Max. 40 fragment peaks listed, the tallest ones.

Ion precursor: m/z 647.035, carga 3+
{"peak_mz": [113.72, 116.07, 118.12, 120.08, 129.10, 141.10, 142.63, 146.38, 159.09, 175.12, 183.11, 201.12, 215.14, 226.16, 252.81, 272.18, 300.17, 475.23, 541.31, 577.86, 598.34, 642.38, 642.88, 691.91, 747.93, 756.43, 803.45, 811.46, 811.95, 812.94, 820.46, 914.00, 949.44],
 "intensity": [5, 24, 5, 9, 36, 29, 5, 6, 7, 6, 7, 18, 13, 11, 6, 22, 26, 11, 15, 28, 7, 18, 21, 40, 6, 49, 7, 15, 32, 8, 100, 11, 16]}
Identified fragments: 175.12 [y1 +R]; 577.86 [y11 2+]; 642.38 [y12 2+ +E]; 691.91 [y13 2+ +V]; 756.43 [y14 2+ +E]; 820.46 [y15 2+ +Q]; 300.17 [b2 +LW]; 747.93 [y14-NH3 2+]; 811.46 [y15-H2O 2+]; 811.95 [y15-NH3 2+]; 272.18 [a2]; 159.09 [imm W]; 642.88 [y12 2+ iso1]
Top candidate: LWQEVEGLLADRALLGR
Posterior probability: 90%
Modifications: none; Chemical formula: C87H143N25O25; Theoretical neutral mass: 1938.0687 Da; Explained intensity: 60%; Backbone bonds with an ion: 6 of 16; From protein: UDP-N-acetylglucosamine--N-acetylmuramyl-(pentapeptide) pyrophosphoryl-undecaprenol N-acetylglucosamine transferase (murG, A0A8S0W573); Position in protein: 326-342; Species: Acididesulfobacillus acetoxydans; Precursor neutral mass: 1938.083 Da; Stretches of unproven order: L1-W2, G7-G16

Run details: The specimen is from Acididesulfobacillus acetoxydans. The peptides result from digestion with trypsin. Precursors were fragmented using HCD; instrument: Orbitrap Exploris 480.